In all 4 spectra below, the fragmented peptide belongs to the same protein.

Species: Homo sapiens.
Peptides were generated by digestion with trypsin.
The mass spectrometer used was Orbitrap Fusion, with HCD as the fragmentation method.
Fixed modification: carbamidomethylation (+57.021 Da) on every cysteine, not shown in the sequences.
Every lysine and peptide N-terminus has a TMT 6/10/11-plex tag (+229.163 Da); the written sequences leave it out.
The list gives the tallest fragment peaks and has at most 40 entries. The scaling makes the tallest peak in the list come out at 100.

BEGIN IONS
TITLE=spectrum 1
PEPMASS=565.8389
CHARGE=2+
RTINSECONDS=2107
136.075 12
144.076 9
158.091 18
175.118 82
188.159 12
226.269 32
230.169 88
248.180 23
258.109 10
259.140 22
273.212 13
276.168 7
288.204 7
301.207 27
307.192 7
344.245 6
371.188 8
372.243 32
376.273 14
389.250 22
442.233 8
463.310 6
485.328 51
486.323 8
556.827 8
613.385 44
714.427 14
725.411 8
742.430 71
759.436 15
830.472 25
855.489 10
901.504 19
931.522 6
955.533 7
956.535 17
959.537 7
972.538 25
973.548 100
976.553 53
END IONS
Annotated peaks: 230.169 [intact tag] | 175.118 [y(1)] | 742.430 [b(5)] | 485.328 [b(3)] | 613.385 [b(4)] | 372.243 [b(2)] | 301.207 [b(1)] | 830.472 [y(7)] | 389.250 [y(3)] | 259.140 [y(2)-NH3] | 158.091 [y(1)-NH3] | 759.436 [y(6)] | 273.212 [a(1)] | 258.109 [int(QE)] | 276.168 [y(2)] | 344.245 [a(2)]
Ranked matches:
#1 AALQELTR [high]

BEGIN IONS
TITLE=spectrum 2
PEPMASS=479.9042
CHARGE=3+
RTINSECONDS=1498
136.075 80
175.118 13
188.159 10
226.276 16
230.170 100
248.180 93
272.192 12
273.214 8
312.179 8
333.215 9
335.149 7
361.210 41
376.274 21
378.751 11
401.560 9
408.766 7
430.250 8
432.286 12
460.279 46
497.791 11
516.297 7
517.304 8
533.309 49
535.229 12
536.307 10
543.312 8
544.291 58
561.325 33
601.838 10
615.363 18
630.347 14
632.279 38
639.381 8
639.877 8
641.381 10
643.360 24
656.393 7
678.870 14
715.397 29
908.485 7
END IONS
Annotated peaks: 230.170 [intact tag] | 136.075 [Imm-Y] | 544.291 [b(3)] | 632.279 [y(5)] | 643.360 [b(4)] | 615.363 [a(4)] | 175.118 [y(1)] | 535.229 [y(4)] | 430.250 [b(2)] | 335.149 [y(2)] | 516.297 [a(3)]
Ranked matches:
#1 EANVYPAECR [high]

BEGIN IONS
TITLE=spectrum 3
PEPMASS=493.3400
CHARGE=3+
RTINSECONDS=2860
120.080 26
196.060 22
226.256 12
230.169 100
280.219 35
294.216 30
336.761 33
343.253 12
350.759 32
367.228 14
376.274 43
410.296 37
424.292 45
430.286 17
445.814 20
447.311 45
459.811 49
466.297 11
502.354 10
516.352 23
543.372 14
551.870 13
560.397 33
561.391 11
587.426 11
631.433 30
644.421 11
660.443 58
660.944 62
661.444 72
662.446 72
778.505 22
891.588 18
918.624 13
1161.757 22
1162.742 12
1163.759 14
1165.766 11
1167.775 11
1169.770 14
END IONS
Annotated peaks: 230.169 [intact tag] | 459.811 [b(4)^2+] | 447.311 [y(2)] | 424.292 [b(3)^2+] | 376.274 [y(1)] | 560.397 [y(3)] | 350.759 [b(2)^2+] | 294.216 [b(1)^2+] | 631.433 [y(4)] | 120.080 [Imm-F] | 516.352 [b(5)^2+] | 778.505 [y(5)] | 891.588 [y(6)] | 430.286 [y(2)-NH3] | 543.372 [y(3)-NH3] | 551.870 [b(6)^2+] | 587.426 [b(1)]
Ranked matches:
#1 KLFALAK [high]

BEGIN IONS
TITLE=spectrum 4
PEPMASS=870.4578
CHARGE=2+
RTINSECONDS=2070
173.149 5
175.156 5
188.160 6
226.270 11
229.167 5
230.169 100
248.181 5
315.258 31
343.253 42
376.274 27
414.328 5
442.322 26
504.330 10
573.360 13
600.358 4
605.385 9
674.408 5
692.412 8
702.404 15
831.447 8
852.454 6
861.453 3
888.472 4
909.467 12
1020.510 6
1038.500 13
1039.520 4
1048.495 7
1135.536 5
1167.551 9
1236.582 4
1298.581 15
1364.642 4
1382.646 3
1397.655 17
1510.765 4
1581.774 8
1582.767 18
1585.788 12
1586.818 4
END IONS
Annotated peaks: 230.169 [intact tag] | 343.253 [b(1)] | 315.258 [a(1)] | 376.274 [y(1)] | 442.322 [b(2)] | 1397.655 [y(10)] | 1298.581 [y(9)] | 702.404 [b(4)] | 573.360 [b(3)] | 1038.500 [y(7)] | 909.467 [y(6)] | 504.330 [y(2)] | 1167.551 [y(8)] | 605.385 [y(3)] | 692.412 [y(4)] | 831.447 [b(5)] | 1048.495 [b(7)] | 1020.510 [y(7)-H2O] | 852.454 [y(5)] | 1135.536 [b(8)] | 414.328 [a(2)] | 674.408 [y(4)-H2O] | 888.472 [b(6)] | 1236.582 [b(9)] | 1364.642 [b(10)] | 861.453 [precursor-H2O^2+]
Ranked matches:
#1 IVMEEGCSTQK [high]

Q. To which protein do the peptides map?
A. DNA-directed RNA polymerase I subunit RPA2 (POLR1B, Q9H9Y6).

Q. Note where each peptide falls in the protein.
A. AALQELTR (33-40), EANVYPAECR (95-104), IVMEEGCSTQK (288-298), KLFALAK (352-358).

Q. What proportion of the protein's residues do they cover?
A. Covered residues: 36/1135 (3%).